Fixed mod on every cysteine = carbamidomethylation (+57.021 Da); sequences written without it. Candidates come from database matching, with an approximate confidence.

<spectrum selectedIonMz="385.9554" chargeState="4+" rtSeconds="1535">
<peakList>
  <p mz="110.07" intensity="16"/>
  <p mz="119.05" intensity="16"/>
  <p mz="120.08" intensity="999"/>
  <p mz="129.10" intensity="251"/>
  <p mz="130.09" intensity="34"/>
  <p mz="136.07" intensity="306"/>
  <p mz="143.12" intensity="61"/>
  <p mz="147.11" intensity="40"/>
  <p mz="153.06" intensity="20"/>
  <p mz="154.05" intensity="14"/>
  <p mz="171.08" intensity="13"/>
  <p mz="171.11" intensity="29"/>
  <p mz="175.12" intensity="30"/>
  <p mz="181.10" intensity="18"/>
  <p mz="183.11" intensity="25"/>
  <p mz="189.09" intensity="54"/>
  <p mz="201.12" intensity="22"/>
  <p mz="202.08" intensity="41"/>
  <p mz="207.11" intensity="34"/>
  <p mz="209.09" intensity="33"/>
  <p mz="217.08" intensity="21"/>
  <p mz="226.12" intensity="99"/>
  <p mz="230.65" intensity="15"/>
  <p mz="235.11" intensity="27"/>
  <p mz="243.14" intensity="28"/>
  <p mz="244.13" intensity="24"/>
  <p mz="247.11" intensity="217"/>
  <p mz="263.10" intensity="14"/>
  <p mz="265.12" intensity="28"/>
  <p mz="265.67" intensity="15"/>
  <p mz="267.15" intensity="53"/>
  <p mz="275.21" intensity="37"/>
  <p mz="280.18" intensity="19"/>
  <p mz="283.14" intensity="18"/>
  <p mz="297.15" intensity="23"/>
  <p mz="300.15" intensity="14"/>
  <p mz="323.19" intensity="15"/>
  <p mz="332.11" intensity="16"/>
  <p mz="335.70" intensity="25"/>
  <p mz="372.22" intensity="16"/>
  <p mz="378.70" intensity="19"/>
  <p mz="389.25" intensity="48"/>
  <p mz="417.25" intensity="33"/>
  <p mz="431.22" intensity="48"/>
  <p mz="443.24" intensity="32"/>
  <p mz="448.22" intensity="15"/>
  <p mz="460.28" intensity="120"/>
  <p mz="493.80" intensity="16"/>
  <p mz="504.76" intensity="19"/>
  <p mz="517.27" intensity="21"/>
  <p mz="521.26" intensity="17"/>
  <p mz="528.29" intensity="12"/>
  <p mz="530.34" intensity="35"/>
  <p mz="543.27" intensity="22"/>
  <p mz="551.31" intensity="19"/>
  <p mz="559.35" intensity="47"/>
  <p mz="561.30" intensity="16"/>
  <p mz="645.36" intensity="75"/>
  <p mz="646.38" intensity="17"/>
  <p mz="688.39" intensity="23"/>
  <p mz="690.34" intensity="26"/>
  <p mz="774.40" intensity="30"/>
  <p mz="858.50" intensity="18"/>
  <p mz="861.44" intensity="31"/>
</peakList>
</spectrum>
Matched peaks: y1 = 147.11, y2 = 275.21, y3 = 389.25, y4 = 460.28, y4++ = 230.65, y5 = 559.35, y5++ = 280.18, y6 = 688.39, y8 = 858.50, y9++ = 493.80, y10++ = 551.31, y1-H2O = 129.10, y1-NH3 = 130.09, y3-NH3 = 372.22, y6-H2O++ = 335.70, a2 = 265.12, internal-GL-CO = 143.12, internal-GL = 171.11, internal-FD-CO = 235.11, internal-NK = 243.14, internal-DK = 244.13, internal-FD = 263.10, internal-GLE = 300.15, internal-FDKG = 448.22, immonium F = 120.08, immonium Y = 136.07
Best match: EYFDKGLEVANKK
Probability: 99%
Lower-ranked matches: nothing close
Monoisotopic mass: 1539.7933 Da
Mass error: -0.5 ppm
Protein: Long-chain acyl-CoA synthetase 4 (U5TS58)
Protein's organism: Phaeodactylum tricornutum
Residues whose order the peaks leave open: E1-F3, G6-L7

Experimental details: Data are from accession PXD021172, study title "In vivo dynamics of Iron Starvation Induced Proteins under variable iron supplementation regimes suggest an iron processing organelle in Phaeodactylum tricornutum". Species sampled: Phaeodactylum tricornutum. Conditions of this sample: material: cells. The enzyme used for digestion was trypsin. The spectra were recorded on Q Exactive Plus.